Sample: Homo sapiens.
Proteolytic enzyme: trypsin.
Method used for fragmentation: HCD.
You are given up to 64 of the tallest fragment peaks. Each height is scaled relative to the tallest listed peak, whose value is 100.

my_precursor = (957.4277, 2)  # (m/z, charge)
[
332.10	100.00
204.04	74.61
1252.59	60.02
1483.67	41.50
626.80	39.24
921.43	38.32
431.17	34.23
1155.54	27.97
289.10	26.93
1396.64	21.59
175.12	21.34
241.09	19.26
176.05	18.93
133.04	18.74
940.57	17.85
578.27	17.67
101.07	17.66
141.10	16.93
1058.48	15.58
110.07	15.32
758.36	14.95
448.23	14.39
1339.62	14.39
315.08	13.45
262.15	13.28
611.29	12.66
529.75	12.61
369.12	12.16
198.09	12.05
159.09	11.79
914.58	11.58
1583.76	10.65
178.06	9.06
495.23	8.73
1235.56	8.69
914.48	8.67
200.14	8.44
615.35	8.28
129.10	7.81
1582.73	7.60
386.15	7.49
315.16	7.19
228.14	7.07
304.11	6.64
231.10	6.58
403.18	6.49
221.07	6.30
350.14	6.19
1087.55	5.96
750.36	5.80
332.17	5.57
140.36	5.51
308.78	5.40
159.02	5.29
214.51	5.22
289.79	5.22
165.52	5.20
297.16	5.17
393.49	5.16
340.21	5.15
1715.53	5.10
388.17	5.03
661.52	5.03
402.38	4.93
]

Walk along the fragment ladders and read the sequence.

Converting the precursor at m/z 957.4277 (2+) to neutral mass gives 1912.841 Da.

Reading the y ions from the C-terminus, with water plus a proton (19.018) as the start:
y1 175.12: +156.10 = R
y2 262.15: +87.03 = S
y3 448.23: +186.08 = W
y4 611.29: +163.06 = Y
y5 758.36: +147.07 = F
y6 921.43: +163.07 = Y
y7 1058.48: +137.05 = H
y8 1155.54: +97.06 = P
y9 1252.59: +97.05 = P
y10 1339.62: +87.03 = S
y11 1396.64: +57.02 = G
y12 1483.67: +87.03 = S
y13 1582.73: +99.06 = V
Whole peptide (MH+) minus the last y ion: 331.12 = residues left unassigned

b series (read from the N-terminus; start 1.007, a proton):
b1 204.04: +203.03 = C(+57.02) with the terminal +43.01
b2 332.10: +128.06 = Q
b3 431.17: +99.07 = V

The spectrum matches [+43.0058]-C[+57.0215]QVSGSPPHYFYWSR, whose calculated mass is 1912.832 Da.

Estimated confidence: 0.99
Fragment matches:
175.12	y(1) +R
262.15	y(2) +S
448.23	y(3) +W
611.29	y(4) +Y
758.36	y(5) +F
921.43	y(6) +Y
1058.48	y(7) +H
529.75	y(7)(2+)
1155.54	y(8) +P
578.27	y(8)(2+)
1252.59	y(9) +P
626.80	y(9)(2+)
1339.62	y(10) +S
1396.64	y(11) +G
1483.67	y(12) +S
1582.73	y(13) +V
204.04	b(1) +[+43.0058]-C[+57.0215]
332.10	b(2) +Q
431.17	b(3) +V
1235.56	y(9)-NH3
315.08	b(2)-NH3
176.05	a(1)
304.11	a(2)
403.18	a(3)
200.14	internal QV-CO
228.14	internal QV
297.16	internal QVS-H2O
315.16	internal QVS
332.17	internal PPH
495.23	internal PPHY
101.07	imm Q
110.07	imm H
133.04	imm C(cam)
159.09	imm W